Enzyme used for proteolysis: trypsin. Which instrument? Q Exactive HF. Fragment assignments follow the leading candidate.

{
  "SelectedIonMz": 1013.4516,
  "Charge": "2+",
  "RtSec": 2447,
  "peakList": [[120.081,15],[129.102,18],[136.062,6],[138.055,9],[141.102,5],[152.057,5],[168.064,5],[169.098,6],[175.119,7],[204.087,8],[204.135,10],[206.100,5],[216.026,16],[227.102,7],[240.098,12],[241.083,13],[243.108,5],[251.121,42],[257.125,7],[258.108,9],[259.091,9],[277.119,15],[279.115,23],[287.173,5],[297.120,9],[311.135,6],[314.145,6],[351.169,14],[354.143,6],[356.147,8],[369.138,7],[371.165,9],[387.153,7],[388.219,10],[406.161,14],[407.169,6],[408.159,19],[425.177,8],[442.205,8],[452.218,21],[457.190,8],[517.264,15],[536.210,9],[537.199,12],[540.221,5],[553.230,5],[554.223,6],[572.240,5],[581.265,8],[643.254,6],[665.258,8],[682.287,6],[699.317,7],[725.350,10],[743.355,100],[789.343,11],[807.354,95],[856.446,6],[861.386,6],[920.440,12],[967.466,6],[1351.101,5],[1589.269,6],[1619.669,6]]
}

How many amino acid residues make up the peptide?
Residue count: 17.

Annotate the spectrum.
120.081 imm F, 129.102 y1-H2O, 204.135 y2, 251.121 a2, 279.115 b2, 287.173 y3-CH4SO, 314.145 int(QAN), 351.169 y3, 356.147 int(PEE), 369.138 int(EEQ-H2O), 371.165 int(NQQ), 387.153 int(EEQ), 388.219 y4-CH4SO, 406.161 int(FEE), 408.159 b3, 442.205 int(QANQ), 452.218 y4, 457.190 int(PEET), 517.264 y5-CH4SO, 537.199 b4, 581.265 y5, 665.258 b5, 743.355 y7-CH4SO, 789.343 y7-H2O, 807.354 y7, 856.446 y8-CH4SO, 920.440 y8

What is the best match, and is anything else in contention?
1. MFEEQANQQIPEETM(+15.99)GK (prob. 99%)

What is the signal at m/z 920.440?
The ion at m/z 920.440 is y8, corresponding to the last 8 residues (IPEETMGK), charge 1+.

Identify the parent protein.
Uncharacterized protein (ALT_2405, A0AAN4PE96, Aspergillus lentulus), residues 136 to 152.

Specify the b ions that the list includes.
b2, b3, b4 and b5.